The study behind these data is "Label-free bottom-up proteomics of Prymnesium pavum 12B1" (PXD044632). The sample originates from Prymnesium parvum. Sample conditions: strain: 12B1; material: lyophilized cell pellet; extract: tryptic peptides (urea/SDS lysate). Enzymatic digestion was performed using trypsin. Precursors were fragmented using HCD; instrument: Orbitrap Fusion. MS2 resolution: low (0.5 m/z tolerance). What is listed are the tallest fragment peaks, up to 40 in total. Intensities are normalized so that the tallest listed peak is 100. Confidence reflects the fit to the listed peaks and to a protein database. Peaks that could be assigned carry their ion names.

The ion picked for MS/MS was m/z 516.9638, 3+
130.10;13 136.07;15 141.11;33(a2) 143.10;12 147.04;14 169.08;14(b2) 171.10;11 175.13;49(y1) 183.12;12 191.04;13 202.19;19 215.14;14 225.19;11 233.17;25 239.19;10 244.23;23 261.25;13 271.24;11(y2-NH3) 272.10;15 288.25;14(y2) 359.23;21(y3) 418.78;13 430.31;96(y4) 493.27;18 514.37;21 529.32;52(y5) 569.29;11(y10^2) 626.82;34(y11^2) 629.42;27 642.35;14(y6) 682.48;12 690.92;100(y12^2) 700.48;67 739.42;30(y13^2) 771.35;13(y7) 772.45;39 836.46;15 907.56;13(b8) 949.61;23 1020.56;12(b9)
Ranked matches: {"APQDRPLELVAAIR": "99%"}
Modifications: none
Chemical formula: C68H117N21O20
Monoisotopic mass: 1547.8784 Da
Intensity explained: 53%
Source protein: PH domain-containing protein (AB1Y20_021745, A0AB34JLH7)
Taxon: Prymnesium parvum